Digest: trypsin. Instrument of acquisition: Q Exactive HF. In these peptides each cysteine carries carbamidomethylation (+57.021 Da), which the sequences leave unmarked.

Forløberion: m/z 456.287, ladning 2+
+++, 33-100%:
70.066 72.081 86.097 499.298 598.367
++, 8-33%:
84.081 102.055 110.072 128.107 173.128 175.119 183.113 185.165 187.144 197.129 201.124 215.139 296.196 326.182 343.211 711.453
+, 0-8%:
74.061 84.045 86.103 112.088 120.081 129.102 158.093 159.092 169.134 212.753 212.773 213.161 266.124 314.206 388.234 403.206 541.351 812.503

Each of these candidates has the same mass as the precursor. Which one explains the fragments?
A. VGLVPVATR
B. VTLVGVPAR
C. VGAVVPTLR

B

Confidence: 99%
Labelled peaks: 86.097 -> immonium L/I | 499.298 -> y5 | 72.081 -> immonium V | 598.367 -> y6 | 70.066 -> immonium P | 296.196 -> b3-H2O | 201.124 -> b2 | 175.119 -> y1 | 173.128 -> a2 | 185.165 -> internal LV-CO | 711.453 -> y7 | 183.113 -> b2-H2O | 343.211 -> y3 | 326.182 -> y3-NH3 | 215.139 -> internal TL | 197.129 -> internal VP | 187.144 -> internal TL-CO | 158.093 -> y1-NH3 | 74.061 -> immonium T | 112.088 -> immonium R-NH3 | 314.206 -> b3 | 169.134 -> internal VP-CO | 812.503 -> y8 | 213.161 -> internal LV